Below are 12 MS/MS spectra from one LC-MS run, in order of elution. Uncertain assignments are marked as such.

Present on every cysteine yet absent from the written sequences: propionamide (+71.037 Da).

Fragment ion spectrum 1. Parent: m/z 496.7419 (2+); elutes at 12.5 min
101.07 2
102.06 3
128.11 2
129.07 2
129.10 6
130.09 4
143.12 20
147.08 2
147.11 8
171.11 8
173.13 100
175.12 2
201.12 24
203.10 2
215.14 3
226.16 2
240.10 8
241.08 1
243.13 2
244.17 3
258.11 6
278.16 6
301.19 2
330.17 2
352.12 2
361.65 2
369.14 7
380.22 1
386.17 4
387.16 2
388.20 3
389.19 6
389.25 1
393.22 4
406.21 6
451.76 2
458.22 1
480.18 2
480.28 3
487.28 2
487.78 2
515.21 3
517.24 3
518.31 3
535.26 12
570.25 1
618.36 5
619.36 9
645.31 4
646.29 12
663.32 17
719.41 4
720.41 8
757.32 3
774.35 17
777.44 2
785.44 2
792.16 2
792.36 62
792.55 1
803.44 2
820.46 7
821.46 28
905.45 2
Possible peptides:
1. SLEQEQMK | confident, 99%
Calculated monoisotopic mass: 991.4644 Da
Mass error: +4.8 ppm
Assignments: [(101.07, "Q immonium"), (102.06, "E immonium"), (129.10, "y1-H2O+"), (130.09, "y1-NH3+"), (147.11, "y1+"), (173.13, "a2+"), (201.12, "b2+"), (215.14, "internal-LE-CO"), (240.10, "internal-EQ-H2O"), (243.13, "internal-LE"), (258.11, "internal-EQ"), (278.16, "y2+"), (330.17, "b3+"), (386.17, "internal-QEQ"), (388.20, "y3-H2O+"), (389.19, "y3-NH3+"), (406.21, "y3+"), (515.21, "internal-EQEQ"), (517.24, "y4-H2O+"), (535.26, "y4+"), (645.31, "y5-H2O+"), (646.29, "y5-NH3+"), (663.32, "y5+"), (774.35, "y6-H2O+"), (792.36, "y6+"), (905.45, "y7+")]

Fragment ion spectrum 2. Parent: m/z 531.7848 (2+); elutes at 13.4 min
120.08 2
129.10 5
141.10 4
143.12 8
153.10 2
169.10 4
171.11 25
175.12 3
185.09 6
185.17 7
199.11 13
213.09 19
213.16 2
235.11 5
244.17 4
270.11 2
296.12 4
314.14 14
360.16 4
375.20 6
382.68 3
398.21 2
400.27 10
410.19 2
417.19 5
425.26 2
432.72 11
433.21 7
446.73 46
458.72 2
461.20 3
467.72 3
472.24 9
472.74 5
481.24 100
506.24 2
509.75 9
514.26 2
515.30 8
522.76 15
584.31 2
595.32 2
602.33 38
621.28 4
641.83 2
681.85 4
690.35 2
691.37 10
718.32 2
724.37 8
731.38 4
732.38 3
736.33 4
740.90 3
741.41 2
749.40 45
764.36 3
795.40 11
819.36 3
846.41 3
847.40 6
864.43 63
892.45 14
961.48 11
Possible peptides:
1. VPDFSDRPK at M+2 | probable, 90%
Calculated monoisotopic mass: 1059.5349 Da
Assignments: [(120.08, "F immonium"), (129.10, "y1-H2O+"), (185.09, "internal-PD-CO"), (213.09, "internal-PD"), (235.11, "internal-FS"), (244.17, "y2+"), (360.16, "internal-PDF"), (375.20, "y6++"), (400.27, "y3+"), (432.72, "y7++"), (472.24, "y8-H2O++"), (481.24, "y8++"), (506.24, "internal-FSDR"), (515.30, "y4+"), (584.31, "y5-H2O+"), (602.33, "y5+"), (718.32, "internal-PDFSDR"), (731.38, "y6-H2O+"), (732.38, "y6-NH3+"), (749.40, "y6+"), (846.41, "y7-H2O+"), (847.40, "y7-NH3+"), (864.43, "y7+"), (961.48, "y8+")]

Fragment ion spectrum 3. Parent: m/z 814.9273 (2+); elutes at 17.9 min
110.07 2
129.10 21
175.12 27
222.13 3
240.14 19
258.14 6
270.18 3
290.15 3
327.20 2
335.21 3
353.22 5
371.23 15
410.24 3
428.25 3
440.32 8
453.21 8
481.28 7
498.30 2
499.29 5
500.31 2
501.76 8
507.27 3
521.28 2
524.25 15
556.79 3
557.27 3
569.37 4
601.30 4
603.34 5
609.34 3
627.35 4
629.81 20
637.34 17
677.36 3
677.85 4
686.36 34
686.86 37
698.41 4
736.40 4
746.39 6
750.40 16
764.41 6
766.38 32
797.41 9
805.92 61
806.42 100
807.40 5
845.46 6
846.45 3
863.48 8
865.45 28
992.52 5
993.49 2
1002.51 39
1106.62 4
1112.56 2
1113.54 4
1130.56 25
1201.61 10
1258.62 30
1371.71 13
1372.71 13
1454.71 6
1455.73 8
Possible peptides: unknown

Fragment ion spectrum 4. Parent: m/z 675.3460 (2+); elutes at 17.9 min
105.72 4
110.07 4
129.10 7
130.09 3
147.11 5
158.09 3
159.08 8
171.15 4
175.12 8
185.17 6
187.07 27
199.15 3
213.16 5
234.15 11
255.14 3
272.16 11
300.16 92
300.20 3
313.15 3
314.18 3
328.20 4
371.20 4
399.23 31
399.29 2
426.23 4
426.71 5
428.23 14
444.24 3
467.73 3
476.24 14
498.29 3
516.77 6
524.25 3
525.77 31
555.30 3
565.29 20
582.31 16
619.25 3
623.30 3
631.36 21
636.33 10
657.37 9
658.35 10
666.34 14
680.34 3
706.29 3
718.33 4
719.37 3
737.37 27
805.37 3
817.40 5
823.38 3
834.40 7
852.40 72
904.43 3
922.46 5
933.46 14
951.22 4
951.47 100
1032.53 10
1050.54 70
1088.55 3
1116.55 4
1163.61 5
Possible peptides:
1. DAIVVDTAHGHSK | confident, 99%
Calculated monoisotopic mass: 1348.6735 Da
Mass error: +2.9 ppm
Assignments: [(110.07, "H immonium"), (129.10, "y1-H2O+"), (130.09, "y1-NH3+"), (147.11, "y1+"), (159.08, "a2+"), (171.15, "internal-VV-CO"), (185.17, "internal-IV-CO"), (187.07, "b2+"), (199.15, "internal-VV"), (213.16, "internal-IV"), (234.15, "y2+"), (272.16, "a3+"), (300.16, "b3+"), (371.20, "y3+"), (399.23, "b4+"), (426.71, "y8++"), (428.23, "y4+"), (476.24, "y9++"), (498.29, "b5+"), (516.77, "y10-H2O++"), (525.77, "y10++"), (565.29, "y5+"), (582.31, "y11++"), (636.33, "y6+"), (666.34, "p-H2O++"), (719.37, "y7-H2O+"), (737.37, "y7+"), (834.40, "y8-H2O+"), (852.40, "y8+"), (922.46, "b9+"), (933.46, "y9-H2O+"), (951.47, "y9+"), (1032.53, "y10-H2O+"), (1050.54, "y10+"), (1088.55, "a11+"), (1116.55, "b11+"), (1163.61, "y11+")]

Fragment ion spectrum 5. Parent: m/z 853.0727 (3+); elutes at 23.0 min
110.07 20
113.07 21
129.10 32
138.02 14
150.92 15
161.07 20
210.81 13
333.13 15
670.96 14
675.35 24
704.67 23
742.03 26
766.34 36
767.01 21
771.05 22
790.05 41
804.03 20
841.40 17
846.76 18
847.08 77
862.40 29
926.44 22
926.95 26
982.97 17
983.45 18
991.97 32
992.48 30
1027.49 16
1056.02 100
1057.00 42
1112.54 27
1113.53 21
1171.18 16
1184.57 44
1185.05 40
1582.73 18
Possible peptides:
1. GMGSLGAMKEGSSDRYFQEHQLK at M+1 | probable, 90%
Calculated monoisotopic mass: 2555.1897 Da
Assignments: [(110.07, "H immonium"), (129.10, "y1-H2O+"), (161.07, "a2+"), (333.13, "b4+"), (790.05, "y21+++"), (862.40, "y14++"), (926.44, "y15++"), (982.97, "y16-H2O++"), (983.45, "y16-NH3++"), (991.97, "y16++"), (1027.49, "y17++"), (1056.02, "y18++"), (1112.54, "y19++"), (1184.57, "y21++")]

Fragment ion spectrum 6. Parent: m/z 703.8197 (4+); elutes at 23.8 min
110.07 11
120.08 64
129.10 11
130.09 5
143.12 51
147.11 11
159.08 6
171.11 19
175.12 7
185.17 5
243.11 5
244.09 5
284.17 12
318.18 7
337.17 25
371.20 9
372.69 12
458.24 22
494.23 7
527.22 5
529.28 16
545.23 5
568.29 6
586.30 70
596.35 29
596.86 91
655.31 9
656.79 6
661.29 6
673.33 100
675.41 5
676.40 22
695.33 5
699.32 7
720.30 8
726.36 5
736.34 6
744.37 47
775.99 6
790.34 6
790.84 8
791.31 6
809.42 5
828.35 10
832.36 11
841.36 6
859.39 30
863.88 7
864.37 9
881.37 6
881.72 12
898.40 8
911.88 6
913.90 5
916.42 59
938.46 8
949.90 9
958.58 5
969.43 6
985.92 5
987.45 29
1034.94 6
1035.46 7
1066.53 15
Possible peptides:
1. SFYLAVPEEGDTSGSAPSTGDFPD(-h2o)IDR | unlikely, 20%
2. SFYLAVPEEGDTSGSAPSTGDFPDID(-h2o)R | unlikely, 20%
Assignments, assuming the first: [(120.08, "F immonium"), (175.12, "y1+"), (372.69, "y6++"), (699.32, "p-H2O++++"), (726.36, "y6-H2O+"), (744.37, "y6+"), (859.39, "y7+"), (898.40, "y8-H2O+"), (916.42, "y8+")]

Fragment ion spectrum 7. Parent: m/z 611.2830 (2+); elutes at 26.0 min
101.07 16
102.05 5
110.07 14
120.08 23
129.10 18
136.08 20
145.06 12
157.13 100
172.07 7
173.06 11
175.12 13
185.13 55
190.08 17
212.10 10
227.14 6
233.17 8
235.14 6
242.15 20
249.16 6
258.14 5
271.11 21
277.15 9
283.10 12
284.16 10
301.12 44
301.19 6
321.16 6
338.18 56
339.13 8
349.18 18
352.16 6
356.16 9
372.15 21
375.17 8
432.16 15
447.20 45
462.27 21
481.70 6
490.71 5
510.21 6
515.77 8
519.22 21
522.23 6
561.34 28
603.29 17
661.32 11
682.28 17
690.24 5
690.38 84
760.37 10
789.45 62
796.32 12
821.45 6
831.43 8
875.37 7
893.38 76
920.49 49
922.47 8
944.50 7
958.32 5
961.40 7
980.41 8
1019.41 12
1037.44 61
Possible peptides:
1. ALGSPNYFTHD | confident, 99%
Calculated monoisotopic mass: 1220.5462 Da
Mass error: +4.3 ppm
Assignments: [(110.07, "H immonium"), (120.08, "F immonium"), (136.08, "Y immonium"), (145.06, "internal-GS"), (157.13, "a2+"), (185.13, "b2+"), (212.10, "internal-PN"), (242.15, "b3+"), (258.14, "internal-LGS"), (271.11, "y2+"), (356.16, "internal-GSPN"), (372.15, "y3+"), (375.17, "internal-PNY"), (447.20, "y7++"), (481.70, "y8-H2O++"), (490.71, "y8++"), (510.21, "y9-H2O++"), (519.22, "y4+"), (682.28, "y5+"), (796.32, "y6+"), (875.37, "y7-H2O+"), (893.38, "y7+"), (980.41, "y8+"), (1019.41, "y9-H2O+"), (1037.44, "y9+")]

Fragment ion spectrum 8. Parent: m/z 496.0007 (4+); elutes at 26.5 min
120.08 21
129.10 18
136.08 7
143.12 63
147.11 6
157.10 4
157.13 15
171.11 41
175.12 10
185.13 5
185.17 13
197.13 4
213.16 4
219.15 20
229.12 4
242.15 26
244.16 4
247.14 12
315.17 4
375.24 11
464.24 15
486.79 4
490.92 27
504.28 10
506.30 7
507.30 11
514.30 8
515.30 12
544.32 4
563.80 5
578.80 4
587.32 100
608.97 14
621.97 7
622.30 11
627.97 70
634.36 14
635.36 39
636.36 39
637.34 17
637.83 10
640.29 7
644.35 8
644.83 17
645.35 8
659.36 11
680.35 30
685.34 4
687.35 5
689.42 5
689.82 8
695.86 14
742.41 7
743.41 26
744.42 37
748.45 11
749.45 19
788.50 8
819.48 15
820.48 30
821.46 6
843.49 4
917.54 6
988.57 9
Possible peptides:
1. VGGYVDPLKPEGQVELSR, carrying a calcium ion in place of two protons (+37.947 Da) at an undetermined site | possible, 40%
Assignments: [(129.10, "a2+"), (136.08, "Y immonium"), (157.10, "b2+"), (175.12, "y1+"), (375.24, "y3+"), (464.24, "y12+++"), (504.28, "y4+"), (608.97, "y16+++"), (627.97, "y17+++"), (687.35, "y12-NH3++"), (689.82, "b13++"), (695.86, "y12++")]

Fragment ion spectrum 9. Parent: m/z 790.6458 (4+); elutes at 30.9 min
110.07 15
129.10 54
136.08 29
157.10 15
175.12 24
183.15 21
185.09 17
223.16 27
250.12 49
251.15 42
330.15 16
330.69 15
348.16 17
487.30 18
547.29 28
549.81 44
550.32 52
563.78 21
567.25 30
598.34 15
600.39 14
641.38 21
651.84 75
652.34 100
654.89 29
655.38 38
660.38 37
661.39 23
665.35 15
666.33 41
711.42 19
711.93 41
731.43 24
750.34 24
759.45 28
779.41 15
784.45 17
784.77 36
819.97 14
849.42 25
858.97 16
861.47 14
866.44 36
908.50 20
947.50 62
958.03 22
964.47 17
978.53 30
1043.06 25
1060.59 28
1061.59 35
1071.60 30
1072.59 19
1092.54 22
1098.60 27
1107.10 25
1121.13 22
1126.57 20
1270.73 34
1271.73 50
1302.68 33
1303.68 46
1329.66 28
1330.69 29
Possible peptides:
1. IHMEEDAGKLIHQ(deam)GTIATSPYSLVDYNR | possible, 45%
2. IHMEEDAGKLIHQGTIATSPYSLVDYNR at M+1 | unlikely, 30%
Assignments, assuming the first: [(110.07, "H immonium"), (136.08, "Y immonium"), (175.12, "y1+"), (223.16, "a2+"), (251.15, "b2+"), (563.78, "y9++"), (567.25, "y4+"), (666.33, "y5+"), (779.41, "y6+"), (849.42, "y7-NH3+"), (866.44, "y7+"), (1126.57, "y9+")]

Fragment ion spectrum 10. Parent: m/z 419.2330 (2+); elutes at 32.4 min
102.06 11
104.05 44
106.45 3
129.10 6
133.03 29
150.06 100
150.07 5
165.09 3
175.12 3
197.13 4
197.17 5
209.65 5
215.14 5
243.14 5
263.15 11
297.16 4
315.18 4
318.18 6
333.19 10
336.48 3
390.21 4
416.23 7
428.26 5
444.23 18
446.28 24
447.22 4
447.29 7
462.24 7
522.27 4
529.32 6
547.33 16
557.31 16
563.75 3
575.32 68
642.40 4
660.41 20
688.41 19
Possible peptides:
1. KGFIEIM | probable, 90%
Calculated monoisotopic mass: 836.4466 Da
Mass error: +5.8 ppm
Assignments: [(102.06, "E immonium"), (104.05, "M immonium"), (150.06, "y1+"), (215.14, "internal-IE-CO"), (243.14, "internal-IE"), (263.15, "y2+"), (315.18, "b3-H2O+"), (318.18, "internal-GFI"), (333.19, "b3+"), (390.21, "internal-FIE"), (428.26, "b4-H2O+"), (446.28, "b4+"), (547.33, "a5+"), (557.31, "b5-H2O+"), (575.32, "b5+"), (660.41, "a6+"), (688.41, "b6+")]

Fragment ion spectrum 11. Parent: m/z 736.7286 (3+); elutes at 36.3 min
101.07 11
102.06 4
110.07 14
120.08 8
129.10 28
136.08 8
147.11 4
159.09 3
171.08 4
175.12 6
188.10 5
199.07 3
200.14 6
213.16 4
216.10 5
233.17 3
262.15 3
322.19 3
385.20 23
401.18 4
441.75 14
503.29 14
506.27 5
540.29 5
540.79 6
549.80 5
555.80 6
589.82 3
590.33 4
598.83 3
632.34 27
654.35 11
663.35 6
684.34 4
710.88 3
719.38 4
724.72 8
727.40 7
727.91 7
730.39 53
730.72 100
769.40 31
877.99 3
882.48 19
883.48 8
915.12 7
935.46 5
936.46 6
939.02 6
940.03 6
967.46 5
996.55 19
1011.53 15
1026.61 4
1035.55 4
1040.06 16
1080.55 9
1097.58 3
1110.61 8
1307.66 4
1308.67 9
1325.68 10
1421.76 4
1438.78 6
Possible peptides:
1. HRGVTAFIVEKDTPGFTFGK at M+1 | unlikely, 30%
Assignments: [(102.06, "E immonium"), (110.07, "H immonium"), (120.08, "F immonium"), (129.10, "y1-H2O+"), (147.11, "y1+"), (213.16, "internal-IV"), (385.20, "b7++"), (441.75, "b8++"), (540.29, "y10-H2O++"), (540.79, "y10-H2O++ M+1"), (555.80, "b10++"), (654.35, "y12-H2O++"), (663.35, "y12++"), (710.88, "y13-H2O++"), (719.38, "b13-NH3++"), (730.39, "p-H2O+++"), (730.72, "p-NH3+++"), (769.40, "b7+"), (882.48, "b8+"), (1035.55, "y19++"), (1080.55, "y10-NH3+"), (1097.58, "y10+"), (1110.61, "b10+"), (1307.66, "y12-H2O+"), (1308.67, "y12-NH3+"), (1325.68, "y12+"), (1421.76, "y13-NH3+"), (1438.78, "y13+")]

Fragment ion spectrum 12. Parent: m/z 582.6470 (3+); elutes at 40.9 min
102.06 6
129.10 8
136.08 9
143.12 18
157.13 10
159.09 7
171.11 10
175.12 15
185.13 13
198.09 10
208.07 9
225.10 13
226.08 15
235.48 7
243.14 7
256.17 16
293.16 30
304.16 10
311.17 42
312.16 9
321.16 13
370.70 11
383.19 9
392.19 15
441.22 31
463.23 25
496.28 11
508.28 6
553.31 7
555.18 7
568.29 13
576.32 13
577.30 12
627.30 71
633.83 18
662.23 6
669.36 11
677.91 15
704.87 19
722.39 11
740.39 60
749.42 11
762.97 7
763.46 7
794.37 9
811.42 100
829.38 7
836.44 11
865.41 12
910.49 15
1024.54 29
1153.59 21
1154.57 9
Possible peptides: no confident match

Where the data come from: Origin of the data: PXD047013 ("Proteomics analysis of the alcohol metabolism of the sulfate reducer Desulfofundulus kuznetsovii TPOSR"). The material is from Desulfofundulus sp. TPOSR. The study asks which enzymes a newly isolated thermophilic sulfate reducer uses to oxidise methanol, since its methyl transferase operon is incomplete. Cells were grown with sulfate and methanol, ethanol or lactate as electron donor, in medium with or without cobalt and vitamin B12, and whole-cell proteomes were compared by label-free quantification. The sample: strain: TPOSR (DSM 110707); genome: GCF_011393055.1; material: cells; treatment: lactate (20 mM) as electron donor; time: mid-exponential phase. Proteins were subjected to digestion with trypsin. The measurements used Orbitrap Exploris 480 as the mass spectrometer and HCD for fragmentation.